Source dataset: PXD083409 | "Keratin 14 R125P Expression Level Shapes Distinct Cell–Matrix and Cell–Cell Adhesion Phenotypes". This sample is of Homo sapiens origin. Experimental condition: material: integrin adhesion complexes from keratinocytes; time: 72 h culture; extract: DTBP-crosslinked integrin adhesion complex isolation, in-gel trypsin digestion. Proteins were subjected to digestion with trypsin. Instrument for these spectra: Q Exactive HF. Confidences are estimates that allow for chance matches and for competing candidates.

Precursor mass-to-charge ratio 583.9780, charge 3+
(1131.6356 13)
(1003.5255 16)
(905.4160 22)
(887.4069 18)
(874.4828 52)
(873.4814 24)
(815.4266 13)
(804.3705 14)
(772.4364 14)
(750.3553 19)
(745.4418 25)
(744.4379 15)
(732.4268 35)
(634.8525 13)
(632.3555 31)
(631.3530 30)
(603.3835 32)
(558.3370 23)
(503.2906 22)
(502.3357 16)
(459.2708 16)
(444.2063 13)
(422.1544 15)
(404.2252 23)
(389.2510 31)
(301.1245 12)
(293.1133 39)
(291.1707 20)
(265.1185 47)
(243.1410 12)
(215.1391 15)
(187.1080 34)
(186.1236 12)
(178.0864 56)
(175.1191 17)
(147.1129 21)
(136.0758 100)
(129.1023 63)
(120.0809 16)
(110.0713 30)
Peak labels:
147.1129: y1 +K
389.2510: y4 +GGK
502.3357: y5 +L
603.3835: y6 +T
732.4268: y7 +E
1131.6356: y11
634.8525: y12++ +H
804.3705: b6
905.4160: b7 +T
129.1023: y1-H2O
887.4069: b7-H2O
444.2063: b7-H2O++
178.0864: a1
291.1707: a2
186.1236: internal GK
215.1391: internal TL
110.0713: immonium H
136.0758: immonium Y
Potential peptides: {"[Acetyl]-YLYHGQTLETLGGKK": "75%"}